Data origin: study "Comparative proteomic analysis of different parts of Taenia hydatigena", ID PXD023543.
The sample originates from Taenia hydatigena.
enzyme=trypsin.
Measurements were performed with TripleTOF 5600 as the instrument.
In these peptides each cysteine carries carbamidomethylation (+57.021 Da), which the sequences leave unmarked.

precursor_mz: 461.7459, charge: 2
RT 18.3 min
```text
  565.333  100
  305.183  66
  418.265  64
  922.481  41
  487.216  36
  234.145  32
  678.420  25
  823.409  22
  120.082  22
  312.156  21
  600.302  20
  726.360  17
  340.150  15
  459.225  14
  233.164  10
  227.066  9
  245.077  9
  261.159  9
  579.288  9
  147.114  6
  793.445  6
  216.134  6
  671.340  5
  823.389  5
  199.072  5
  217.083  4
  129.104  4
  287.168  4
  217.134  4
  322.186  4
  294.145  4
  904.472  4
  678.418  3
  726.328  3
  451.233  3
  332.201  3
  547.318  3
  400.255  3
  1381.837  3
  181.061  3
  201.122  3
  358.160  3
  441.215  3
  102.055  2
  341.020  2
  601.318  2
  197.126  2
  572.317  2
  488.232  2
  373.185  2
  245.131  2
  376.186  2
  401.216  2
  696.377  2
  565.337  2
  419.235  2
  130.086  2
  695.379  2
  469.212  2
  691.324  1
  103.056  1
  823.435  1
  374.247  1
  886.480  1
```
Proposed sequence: EDIFLASK
P(correct): 0.99
Formula: C42H67N9O14
Share of listed intensity explained: 73%
Bond coverage: 7 of 7
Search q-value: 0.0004
Observed mass: 921.477 Da
Order not shown by the fragments: none
Matched peaks: a1 102.055, imm. F 120.082, y1-H2O 129.104, y1-NH3 130.086, y1 147.114, y4-NH3^2 201.122, y2-H2O 216.134, a2 217.083, b2-H2O 227.066, int. IF-CO 233.164, y2 234.145, b2 245.077, int. IF 261.159, y3-H2O 287.168, y3 305.183, b3-H2O 340.150, b3 358.160, int. DIF 376.186, y4-H2O 400.255, y4 418.265, b4-H2O 487.216, y5-H2O 547.318, y5 565.333, b5-H2O 600.302, b6-H2O 671.340, y6 678.418, y7 793.445, precursor 922.481